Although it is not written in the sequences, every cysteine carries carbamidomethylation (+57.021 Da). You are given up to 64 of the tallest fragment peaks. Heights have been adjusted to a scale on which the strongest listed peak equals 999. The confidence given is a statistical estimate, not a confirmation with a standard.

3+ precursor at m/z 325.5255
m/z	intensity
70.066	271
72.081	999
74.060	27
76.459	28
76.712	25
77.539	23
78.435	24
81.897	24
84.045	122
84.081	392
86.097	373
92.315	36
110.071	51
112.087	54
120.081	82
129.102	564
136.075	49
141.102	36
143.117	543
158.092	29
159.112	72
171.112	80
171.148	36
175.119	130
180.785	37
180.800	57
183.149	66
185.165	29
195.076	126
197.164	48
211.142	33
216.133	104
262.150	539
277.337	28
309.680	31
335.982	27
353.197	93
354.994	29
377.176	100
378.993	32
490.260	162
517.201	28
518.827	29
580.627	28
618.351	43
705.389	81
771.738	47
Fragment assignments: 72.081 [imm V] | 84.081 [imm K-NH3] | 86.097 [imm L/I] | 112.087 [imm R-NH3] | 143.117 [a2] | 158.092 [y1-NH3] | 171.112 [b2] | 175.119 [y1] | 216.133 [internal SK] | 262.150 [y2] | 309.680 [y5(2+)] | 353.197 [y6(2+)] | 377.176 [y3] | 490.260 [y4] | 618.351 [y5] | 705.389 [y6]
Candidates:
* AVVSKIDSR	0.99
Modified residues: none | Chemical formula: C41H75N13O14 | Matched intensity: 64% | Bond coverage: 7 of 8 | From protein: Caldesmon 1 (Cald1, E9QA15) | Residues: 645-653 | Observed mass: 973.555 Da | Order not shown by the fragments: A1-V2

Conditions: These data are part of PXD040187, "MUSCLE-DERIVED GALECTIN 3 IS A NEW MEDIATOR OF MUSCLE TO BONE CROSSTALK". Species of origin: Mus musculus. Enzyme used for proteolysis: trypsin. Recorded on Q Exactive.